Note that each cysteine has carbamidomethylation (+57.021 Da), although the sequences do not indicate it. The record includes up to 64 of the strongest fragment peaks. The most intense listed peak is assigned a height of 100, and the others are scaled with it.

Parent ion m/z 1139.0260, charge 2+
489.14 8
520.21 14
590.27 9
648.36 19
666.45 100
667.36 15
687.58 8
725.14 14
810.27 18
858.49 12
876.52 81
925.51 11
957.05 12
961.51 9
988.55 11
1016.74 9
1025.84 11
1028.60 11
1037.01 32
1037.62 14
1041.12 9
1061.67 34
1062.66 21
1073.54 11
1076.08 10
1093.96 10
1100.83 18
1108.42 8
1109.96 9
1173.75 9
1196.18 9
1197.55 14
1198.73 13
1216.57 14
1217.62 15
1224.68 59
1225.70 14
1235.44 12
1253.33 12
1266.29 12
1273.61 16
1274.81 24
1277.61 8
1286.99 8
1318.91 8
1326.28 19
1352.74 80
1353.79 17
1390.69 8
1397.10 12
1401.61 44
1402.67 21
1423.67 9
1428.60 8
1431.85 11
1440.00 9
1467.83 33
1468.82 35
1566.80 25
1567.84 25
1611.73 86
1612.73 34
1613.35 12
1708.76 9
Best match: GFCWCVDKYGQPLPGYTTK (prob. 99%)
Modified residues: only the fixed ones; Chemical formula: C104H149N25O29S2; Calculated monoisotopic mass: 2276.0394 Da; Mass error: -0.9 ppm; Bond coverage: 11 of 18; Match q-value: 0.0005; Protein: Insulin-like growth factor-binding protein 3 (IGFBP3, P17936); Order not shown by the fragments: G1-F2, W4-C5, P12-L13, G15-K19
Assigned peaks:
- y6-H2O, 648.36
- y6, 666.45
- y6 iso1, 667.36
- b6, 810.27
- y8-H2O, 858.49
- y8, 876.52
- b7, 925.51
- y16²⁺, 957.05
- y17²⁺, 1037.01
- y10, 1061.67
- y10 iso1, 1062.66
- b9, 1216.57
- y11, 1224.68
- y11 iso1, 1225.70
- b10, 1273.61
- y12, 1352.74
- y12 iso1, 1353.79
- b11, 1401.61
- b11 iso1, 1402.67
- y13, 1467.83
- y13 iso1, 1468.82
- y14, 1566.80
- y14 iso1, 1567.84
- b13, 1611.73
- b13 iso1, 1612.73
- b14, 1708.76

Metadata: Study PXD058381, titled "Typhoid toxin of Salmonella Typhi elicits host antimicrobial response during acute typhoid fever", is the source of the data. The material is from Homo sapiens. Conditions of this sample: material: blood plasma, immunodepleted of 14 abundant proteins. The sample was digested using trypsin. Which instrument and fragmentation? LTQ Orbitrap Elite and CID. Fragment tolerance: 0.5 m/z.